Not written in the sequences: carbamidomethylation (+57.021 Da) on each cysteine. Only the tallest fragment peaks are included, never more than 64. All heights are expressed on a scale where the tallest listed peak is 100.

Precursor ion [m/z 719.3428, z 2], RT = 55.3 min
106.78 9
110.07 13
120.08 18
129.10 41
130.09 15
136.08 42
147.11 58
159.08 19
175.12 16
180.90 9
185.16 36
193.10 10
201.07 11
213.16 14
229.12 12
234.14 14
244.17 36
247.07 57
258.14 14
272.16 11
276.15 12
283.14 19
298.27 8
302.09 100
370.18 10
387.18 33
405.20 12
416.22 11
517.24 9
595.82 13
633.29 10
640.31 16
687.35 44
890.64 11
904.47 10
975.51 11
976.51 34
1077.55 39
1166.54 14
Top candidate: SALDELM(+15.99)KEEEK
Estimated confidence: confident, 99%
Molecular formula: C59H100N14O25S
Calculated monoisotopic mass: 1436.6705 Da
Mass error: +0.4 ppm
Bonds covered: 6 of 11
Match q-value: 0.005
Neutral mass: 1436.671 Da
Order not shown by the fragments: S1-A2, E5-E9
Fragment annotation:
106.78 9 ?
110.07 13 ?
120.08 18 ?
129.10 41 y1-H2O
130.09 15 y1-NH3
136.08 42 ?
147.11 58 y1
159.08 19 b2
175.12 16 ?
180.90 9 ?
185.16 36 ?
193.10 10 ?
201.07 11 ?
213.16 14 ?
229.12 12 ?
234.14 14 ?
244.17 36 a3
247.07 57 ?
258.14 14 y2-H2O
272.16 11 b3
276.15 12 y2
283.14 19 ?
298.27 8 ?
302.09 100 ?
370.18 10 ?
387.18 33 b4
405.20 12 y3
416.22 11 ?
517.24 9 b9 2+
595.82 13 ?
633.29 10 ?
640.31 16 y10 2+
687.35 44 precursor-CH4SO 2+
890.64 11 ?
904.47 10 ?
975.51 11 ?
976.51 34 ?
1077.55 39 ?
1166.54 14 y9

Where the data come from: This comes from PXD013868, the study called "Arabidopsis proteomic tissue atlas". Taxonomy: Arabidopsis thaliana. Conditions of this sample: strain: Columbia-0; genotype: wild type. The peptides come from proteins digested with trypsin. Instrument used: Q Exactive HF. Fragmentation used: HCD.